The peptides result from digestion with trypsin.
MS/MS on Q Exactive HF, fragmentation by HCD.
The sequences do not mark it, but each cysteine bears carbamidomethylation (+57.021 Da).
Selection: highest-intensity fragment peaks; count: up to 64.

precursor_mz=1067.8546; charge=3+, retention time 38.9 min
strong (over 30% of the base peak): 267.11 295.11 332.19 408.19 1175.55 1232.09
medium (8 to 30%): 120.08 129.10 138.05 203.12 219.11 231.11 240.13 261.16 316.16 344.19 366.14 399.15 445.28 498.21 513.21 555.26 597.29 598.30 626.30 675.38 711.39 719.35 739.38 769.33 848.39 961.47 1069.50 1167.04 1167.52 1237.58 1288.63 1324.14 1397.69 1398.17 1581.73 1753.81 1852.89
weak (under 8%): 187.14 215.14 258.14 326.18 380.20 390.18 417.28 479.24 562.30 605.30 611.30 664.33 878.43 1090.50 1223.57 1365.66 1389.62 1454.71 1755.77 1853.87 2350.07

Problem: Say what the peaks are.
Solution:
* 261.16 = y2 +NK
* 332.19 = y3 +A
* 445.28 = y4 +L
* 605.30 = y5 +C
* 719.35 = y6 +N
* 848.39 = y7 +E
* 961.47 = y8 +I
* 1090.50 = y9 +E
* 1237.58 = y10 +F
* 1365.66 = y11 +K
* 1581.73 = y13 +SE
* 1753.81 = y15 +GD
* 1852.89 = y16 +V
* 1069.50 = y19²⁺ +GEV
* 2350.07 = y21 +PD
* 1175.55 = y21²⁺
* 1232.09 = y22²⁺ +L
* 1288.63 = y23²⁺ +I
* 1324.14 = y24²⁺ +A
* 1397.69 = y25²⁺ +F
* 295.11 = b2 +M(+15.99)F
* 408.19 = b3 +I
* 555.26 = b4 +F
* 626.30 = b5 +A
* 739.38 = b6 +I
* 129.10 = y1-H2O
* 1167.04 = y21-NH3²⁺
* 1223.57 = y22-NH3²⁺
* 231.11 = b2-CH4SO
* 344.19 = b3-CH4SO
* 390.18 = b3-H2O
* 562.30 = b5-CH4SO
* 675.38 = b6-CH4SO
* 267.11 = a2
* 380.20 = a3
* 598.30 = a5
* 711.39 = a6
* 219.11 = FA internal
* 240.13 = EK-H2O internal
* 258.14 = EK internal
* 399.15 = PDGE internal
* 498.21 = PDGEV internal
* 597.29 = PDGEVV internal
* 120.08 = imm(F)

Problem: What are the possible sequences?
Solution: M(+15.99)FIFAILPDGEVVGDSEKFEIENCLANK
How sure: almost certain
Alternatives: -